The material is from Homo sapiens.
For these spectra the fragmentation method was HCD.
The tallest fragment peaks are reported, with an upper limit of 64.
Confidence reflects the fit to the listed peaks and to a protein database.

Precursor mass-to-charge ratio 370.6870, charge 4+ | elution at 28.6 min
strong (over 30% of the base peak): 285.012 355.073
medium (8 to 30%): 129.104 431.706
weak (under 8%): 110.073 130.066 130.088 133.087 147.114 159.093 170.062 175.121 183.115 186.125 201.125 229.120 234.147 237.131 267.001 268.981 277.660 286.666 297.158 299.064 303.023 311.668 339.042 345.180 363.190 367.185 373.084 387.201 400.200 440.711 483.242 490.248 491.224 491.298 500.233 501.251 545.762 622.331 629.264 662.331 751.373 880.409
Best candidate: GKWEVEEMKESK
Confidence in the match: 0.99
Close rivals: none found
Modifications: none | Calculated monoisotopic mass: 1478.7075 Da | Precursor mass error: +7.7 ppm | Intensity explained: 23% | Cleavages seen: 8 of 11 | Source protein: Calnexin (CANX, P27824) | Location: 102-113 | Measured neutral mass: 1478.719 Da | Residues the ladder does not order: G1-K2, W3-E4, M8-K9
Assignments: y1-H2O (129.104) | y7-H2O^2+ (431.706) | y2 (234.147) | b4 (501.251) | immonium W (159.093) | y6-H2O^2+ (367.185) | y5 (622.331) | y3-H2O (345.180) | b2 (186.125) | y3 (363.190) | y7^2+ (440.711) | y6 (751.373) | y1 (147.114) | b4-H2O (483.242) | y5^2+ (311.668) | y1-NH3 (130.088) | y8^2+ (490.248) | y7 (880.409) | y9-H2O^2+ (545.762)